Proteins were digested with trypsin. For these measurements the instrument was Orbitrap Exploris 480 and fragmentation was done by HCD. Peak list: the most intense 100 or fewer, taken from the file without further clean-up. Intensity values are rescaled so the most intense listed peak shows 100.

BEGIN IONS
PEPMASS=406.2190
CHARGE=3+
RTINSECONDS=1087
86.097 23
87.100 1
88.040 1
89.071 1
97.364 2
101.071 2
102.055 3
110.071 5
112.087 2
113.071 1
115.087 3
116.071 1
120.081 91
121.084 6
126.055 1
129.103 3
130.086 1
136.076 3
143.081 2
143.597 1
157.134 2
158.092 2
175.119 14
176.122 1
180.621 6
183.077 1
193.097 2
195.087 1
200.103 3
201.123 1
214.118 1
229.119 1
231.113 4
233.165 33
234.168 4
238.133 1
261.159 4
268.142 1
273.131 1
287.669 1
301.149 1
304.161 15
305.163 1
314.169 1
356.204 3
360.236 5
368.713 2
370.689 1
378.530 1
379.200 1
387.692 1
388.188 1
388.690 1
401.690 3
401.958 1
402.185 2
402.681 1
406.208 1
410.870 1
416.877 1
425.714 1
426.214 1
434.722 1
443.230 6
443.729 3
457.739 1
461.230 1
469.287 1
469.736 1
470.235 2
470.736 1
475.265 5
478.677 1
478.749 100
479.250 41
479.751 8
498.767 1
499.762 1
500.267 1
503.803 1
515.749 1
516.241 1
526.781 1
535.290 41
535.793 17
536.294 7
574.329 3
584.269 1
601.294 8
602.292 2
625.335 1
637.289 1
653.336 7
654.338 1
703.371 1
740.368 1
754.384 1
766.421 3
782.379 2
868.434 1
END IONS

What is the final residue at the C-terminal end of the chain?
Arginine, i.e. R.

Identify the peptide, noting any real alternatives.
FLAQRPAEER (99%)

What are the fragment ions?
| m/z | ion |
|---|---|
| 175.12 | y1 |
| 304.16 | y2 |
| 601.29 | y5 |
| 301.15 | y5^2+ |
| 379.20 | y6^2+ |
| 443.23 | y7^2+ |
| 478.75 | y8^2+ |
| 535.29 | y9^2+ |
| 261.16 | b2 |
| 158.09 | y1-NH3 |
| 584.27 | y5-NH3 |
| 740.37 | y6-NH3 |
| 370.69 | y6-NH3^2+ |
| 868.43 | y7-NH3 |
| 470.24 | y8-NH3^2+ |
| 526.78 | y9-NH3^2+ |
| 233.17 | a2 |
| 200.10 | int(AQ) |
| 356.20 | int(AQR) |
| 469.29 | int(LAQR) |
| 86.10 | imm. L/I |
| 101.07 | imm. Q |
| 102.06 | imm. E |
| 112.09 | imm. R-NH3 |
| 120.08 | imm. F |
| 87.10 | imm. L/I iso1 |
| 121.08 | imm. F iso1 |
| 176.12 | y1 iso1 |
| 234.17 | a2 iso1 |
| 305.16 | y2 iso1 |
| 443.73 | y7^2+ iso1 |
| 470.74 | y8-NH3^2+ iso1 |
| 479.25 | y8^2+ iso1 |
| 479.75 | y8^2+ iso2 |
| 535.79 | y9^2+ iso1 |
| 536.29 | y9^2+ iso2 |
| 602.29 | y5 iso1 |

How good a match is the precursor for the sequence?
The mass error is -0.7 ppm, as the calculated m/z is 406.2193.

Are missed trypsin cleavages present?
Zero missed sites.

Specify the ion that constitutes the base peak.
m/z 478.749 is y8^2+: the last 8 residues (AQRPAEER), charge 2+.

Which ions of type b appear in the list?
b2.